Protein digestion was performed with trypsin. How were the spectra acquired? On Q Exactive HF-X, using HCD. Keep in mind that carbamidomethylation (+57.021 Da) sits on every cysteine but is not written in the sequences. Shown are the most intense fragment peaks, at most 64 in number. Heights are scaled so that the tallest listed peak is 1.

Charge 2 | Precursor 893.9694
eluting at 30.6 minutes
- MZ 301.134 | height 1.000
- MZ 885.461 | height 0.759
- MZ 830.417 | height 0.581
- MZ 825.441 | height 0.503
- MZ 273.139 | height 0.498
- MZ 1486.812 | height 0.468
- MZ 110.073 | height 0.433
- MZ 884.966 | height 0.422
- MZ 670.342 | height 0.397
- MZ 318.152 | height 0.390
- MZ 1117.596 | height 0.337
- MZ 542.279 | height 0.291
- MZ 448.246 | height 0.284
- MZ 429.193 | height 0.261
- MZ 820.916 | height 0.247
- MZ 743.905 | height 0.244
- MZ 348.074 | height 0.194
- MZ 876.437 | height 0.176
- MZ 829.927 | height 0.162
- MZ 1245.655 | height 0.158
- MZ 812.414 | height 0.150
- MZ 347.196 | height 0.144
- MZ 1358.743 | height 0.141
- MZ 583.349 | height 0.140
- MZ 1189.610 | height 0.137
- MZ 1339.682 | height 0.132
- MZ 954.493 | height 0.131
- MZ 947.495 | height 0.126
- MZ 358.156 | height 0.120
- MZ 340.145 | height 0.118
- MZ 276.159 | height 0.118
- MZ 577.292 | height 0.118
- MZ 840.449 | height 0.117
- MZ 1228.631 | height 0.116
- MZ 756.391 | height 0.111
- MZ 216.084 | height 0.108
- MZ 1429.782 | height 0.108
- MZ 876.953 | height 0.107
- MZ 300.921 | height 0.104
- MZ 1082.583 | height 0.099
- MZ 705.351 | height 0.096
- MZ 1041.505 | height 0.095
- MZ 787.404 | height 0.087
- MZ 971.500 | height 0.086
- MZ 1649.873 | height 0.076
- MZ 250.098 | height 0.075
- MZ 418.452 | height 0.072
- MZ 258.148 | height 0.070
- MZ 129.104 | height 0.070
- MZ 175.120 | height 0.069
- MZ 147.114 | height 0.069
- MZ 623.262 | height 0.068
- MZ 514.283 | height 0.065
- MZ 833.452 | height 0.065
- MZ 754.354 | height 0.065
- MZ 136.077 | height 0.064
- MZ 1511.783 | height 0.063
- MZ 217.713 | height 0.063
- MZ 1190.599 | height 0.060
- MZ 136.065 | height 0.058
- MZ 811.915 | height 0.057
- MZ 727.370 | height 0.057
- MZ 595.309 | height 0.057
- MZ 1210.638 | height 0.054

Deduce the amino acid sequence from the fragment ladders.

The precursor at m/z 893.9694, charge 2+, has a neutral mass of 1785.924 Da.

Take water plus a proton (19.018) as the start and read the y series from the C-terminus:
y1 147.114: +128.096 = K
y2 276.159: +129.045 = E
y3 347.196: +71.037 = A
y4 448.246: +101.050 = T
y5 577.292: +129.046 = E
y6 705.351: +128.059 = Q
y7 833.452: +128.101 = K
y8 947.495: +114.043 = N
y10 1117.596: +170.101 = maybe A + V, or G + L/I; order not shown
y11 1245.655: +128.059 = Q
y12 1358.743: +113.088 = L/I
y13 1429.782: +71.039 = A
y14 1486.812: +57.030 = G
y15 1649.873: +163.061 = Y
Remainder from the last y ion to MH+: 137.06 = H

With a proton (1.007) as the starting point, the b ladder from the N-terminus reads:
b2 301.134: +300.127 = maybe H + Y, or N + W; order not shown
b3 358.156: +57.022 = G
b4 429.193: +71.037 = A
b5 542.279: +113.086 = L/I
b6 670.342: +128.063 = Q
b7 727.370: +57.028 = G
b8 840.449: +113.079 = L/I
b9 954.493: +114.044 = N
b10 1082.583: +128.090 = K
b11 1210.638: +128.055 = Q
b12 1339.682: +129.044 = E
b14 1511.783: +172.101 = maybe A + T; order not shown
Mass difference, last b ion to MH+ minus H2O: 257.14 = maybe E + K, or R + T; order not shown

The peptide in the match is HYGALQGLNKQETAEK, at 1785.901 Da by calculation. The ladders do not distinguish L from I.

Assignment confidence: very high
Peak annotations: 110.073 [Imm-H] | 129.104 [y1-H2O] | 136.077 [Imm-Y] | 147.114 [y1] | 258.148 [y2-H2O] | 273.139 [a2] | 276.159 [y2] | 301.134 [b2] | 340.145 [b3-H2O] | 347.196 [y3] | 358.156 [b3] | 429.193 [b4] | 448.246 [y4] | 514.283 [a5] | 542.279 [b5] | 577.292 [y5] | 670.342 [b6] | 705.351 [y6] | 727.370 [b7] | 743.905 [y14++] | 756.391 [b14++] | 811.915 [b15-H2O++] | 812.414 [b15-NH3++] | 820.916 [b15++] | 825.441 [y15++] | 833.452 [y7] | 840.449 [b8] | 884.966 [precursor-H2O++] | 885.461 [precursor-NH3++] | 947.495 [y8] | 954.493 [b9] | 1082.583 [b10] | 1117.596 [y10] | 1210.638 [b11] | 1228.631 [y11-NH3] | 1245.655 [y11] | 1339.682 [b12] | 1358.743 [y12] | 1429.782 [y13] | 1486.812 [y14] | 1511.783 [b14] | 1649.873 [y15]